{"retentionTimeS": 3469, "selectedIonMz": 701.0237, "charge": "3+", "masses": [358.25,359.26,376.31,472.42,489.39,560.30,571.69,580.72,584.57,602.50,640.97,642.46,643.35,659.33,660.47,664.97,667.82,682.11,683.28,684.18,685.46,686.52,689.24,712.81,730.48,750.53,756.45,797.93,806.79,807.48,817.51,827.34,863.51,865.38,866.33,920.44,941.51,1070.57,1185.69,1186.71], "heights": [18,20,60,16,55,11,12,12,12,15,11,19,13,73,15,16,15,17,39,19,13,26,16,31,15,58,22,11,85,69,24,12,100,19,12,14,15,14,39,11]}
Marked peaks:
mz,ion
376.31,y3 +NSR
489.39,y4 +L
602.50,y5 +I
659.33,y6 +G
730.48,y7 +A
817.51,y8 +S
560.30,b4
756.45,b6 +PV
941.51,b8 +NA
1070.57,b9 +E
1185.69,b10 +D
686.52,b12++ +VS
750.53,b14++ +AG
806.79,b15++ +I
863.51,b16++ +L
920.44,b17++ +N
358.25,y3-H2O
359.26,y3-NH3
472.42,y4-NH3
642.46,y6-NH3
660.47,y6 13C
1186.71,b10 13C
Peptide candidates:
1. C[Pyro-carbamidomethyl]IFRPVNAEDVSAGILNSR, probability 70%

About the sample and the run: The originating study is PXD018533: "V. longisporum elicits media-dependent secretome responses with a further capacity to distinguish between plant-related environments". Organism: Verticillium longisporum. Digest: trypsin. Instrument = LTQ Orbitrap Velos; fragmentation = CID. Low-resolution MS/MS; allow 0.5 m/z on fragment masses.